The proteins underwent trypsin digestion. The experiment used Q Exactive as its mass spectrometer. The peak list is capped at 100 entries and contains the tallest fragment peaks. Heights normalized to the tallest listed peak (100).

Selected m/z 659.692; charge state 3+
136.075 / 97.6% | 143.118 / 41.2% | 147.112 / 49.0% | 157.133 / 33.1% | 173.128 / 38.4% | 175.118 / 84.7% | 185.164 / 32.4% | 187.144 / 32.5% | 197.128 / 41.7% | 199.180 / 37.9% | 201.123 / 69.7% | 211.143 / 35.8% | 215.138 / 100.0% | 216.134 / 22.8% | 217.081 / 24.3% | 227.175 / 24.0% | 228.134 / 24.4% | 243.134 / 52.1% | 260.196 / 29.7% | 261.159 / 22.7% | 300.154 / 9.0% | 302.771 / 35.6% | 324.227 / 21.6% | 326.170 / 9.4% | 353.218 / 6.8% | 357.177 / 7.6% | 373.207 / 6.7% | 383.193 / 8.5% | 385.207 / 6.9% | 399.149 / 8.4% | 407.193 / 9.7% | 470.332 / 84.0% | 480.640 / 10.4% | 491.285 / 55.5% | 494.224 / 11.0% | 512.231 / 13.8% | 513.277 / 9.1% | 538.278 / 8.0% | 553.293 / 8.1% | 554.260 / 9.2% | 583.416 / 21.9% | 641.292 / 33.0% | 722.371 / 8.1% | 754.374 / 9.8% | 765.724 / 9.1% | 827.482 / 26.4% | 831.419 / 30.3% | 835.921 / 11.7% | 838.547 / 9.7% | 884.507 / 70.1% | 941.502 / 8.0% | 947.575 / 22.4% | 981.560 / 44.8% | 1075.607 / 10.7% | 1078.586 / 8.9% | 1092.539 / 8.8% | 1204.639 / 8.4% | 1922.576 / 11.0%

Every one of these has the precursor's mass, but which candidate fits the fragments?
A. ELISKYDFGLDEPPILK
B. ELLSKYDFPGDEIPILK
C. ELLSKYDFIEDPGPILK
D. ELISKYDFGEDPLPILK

Best fit: B
Looking at matched b and y ions, we get 8 for A, 11 for B, 8 for C and 9 for D.

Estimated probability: 99%
Ion assignments: imm Y = 136.08 | y(1) = 147.11 | internal LS-CO = 173.13 | y(3)(2+) = 187.14 | internal LL-CO = 199.18 | internal LS = 201.12 | internal IP = 211.14 | a(2) = 215.14 | internal SK = 216.13 | internal LL = 227.18 | b(2) = 243.13 | y(2) = 260.20 | internal IPI = 324.23 | internal PGDE = 399.15 | internal KYD = 407.19 | y(4) = 470.33 | y(9)(2+) = 491.29 | internal SKYD = 494.22 | internal PGDEI = 512.23 | b(9)-H2O(2+) = 538.28 | internal KYDF = 554.26 | y(5) = 583.42 | b(13)(2+) = 754.37 | y(7) = 827.48 | b(7)-H2O = 831.42 | y(8) = 884.51 | y(9) = 981.56